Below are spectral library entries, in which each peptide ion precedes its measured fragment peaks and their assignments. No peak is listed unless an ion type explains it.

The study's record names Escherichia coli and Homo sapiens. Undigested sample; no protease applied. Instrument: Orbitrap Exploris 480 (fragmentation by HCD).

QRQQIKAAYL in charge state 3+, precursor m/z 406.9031
  136.076 : 1000 imm(Y)
  132.102 : 889 y1
  654.368 : 651 b5
  626.372 : 390 a5
  418.247 : 335 b7-H2O²⁺
  462.771 : 324 b8²⁺
  541.284 : 254 b4
  427.250 : 241 b7²⁺
  434.240 : 222 int. KAAY
  637.340 : 161 b5-NH3
  782.466 : 158 b6
  454.260 : 143 b8-NH3²⁺
  207.114 : 121 b3²⁺
  535.300 : 99 b9-H2O²⁺
  295.167 : 97 y2
  285.167 : 93 b2
Confidence: 99%